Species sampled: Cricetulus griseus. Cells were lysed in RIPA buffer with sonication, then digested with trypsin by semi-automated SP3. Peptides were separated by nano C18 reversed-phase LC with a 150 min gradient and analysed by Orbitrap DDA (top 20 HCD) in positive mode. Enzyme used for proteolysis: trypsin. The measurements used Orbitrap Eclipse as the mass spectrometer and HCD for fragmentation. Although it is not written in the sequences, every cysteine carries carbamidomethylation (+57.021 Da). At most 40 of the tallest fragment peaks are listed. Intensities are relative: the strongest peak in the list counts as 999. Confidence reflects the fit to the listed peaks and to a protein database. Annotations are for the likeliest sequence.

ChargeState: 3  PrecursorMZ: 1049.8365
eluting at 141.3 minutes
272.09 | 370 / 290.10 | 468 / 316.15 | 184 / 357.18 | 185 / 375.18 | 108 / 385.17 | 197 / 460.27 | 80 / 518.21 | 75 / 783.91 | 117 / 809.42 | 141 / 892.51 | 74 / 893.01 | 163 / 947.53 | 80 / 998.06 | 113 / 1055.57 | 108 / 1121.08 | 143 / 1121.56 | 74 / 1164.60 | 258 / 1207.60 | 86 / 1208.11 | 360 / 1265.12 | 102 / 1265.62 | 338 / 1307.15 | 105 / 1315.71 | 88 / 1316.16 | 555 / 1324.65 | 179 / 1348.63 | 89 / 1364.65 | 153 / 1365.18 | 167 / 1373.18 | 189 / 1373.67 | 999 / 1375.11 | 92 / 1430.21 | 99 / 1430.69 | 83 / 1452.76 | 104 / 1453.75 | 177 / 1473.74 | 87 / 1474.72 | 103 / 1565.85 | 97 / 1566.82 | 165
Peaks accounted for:
* 460.27 = y4
* 809.42 = y7
* 1324.65 = y12
* 1452.76 = y13
* 1565.85 = y14
* 1207.60 = y22^2
* 1265.12 = y23^2
* 1373.18 = y25^2
* 290.10 = b3
* 518.21 = b5
* 1307.15 = y24-17^2
* 1364.65 = y25-17^2
* 272.09 = b3-18
* 385.17 = b4-18
* 316.15 = internal-DSL
* 1453.75 = y13 iso1
Peptide call: SDSLDTDSSMDTTLILKDTEAVMAFLEAK
Probability correct: 90%
PTMs: none | Precursor mass error: -0.3 ppm | Backbone bonds with an ion: 10 of 28 | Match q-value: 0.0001 | Measured neutral mass: 3146.488 Da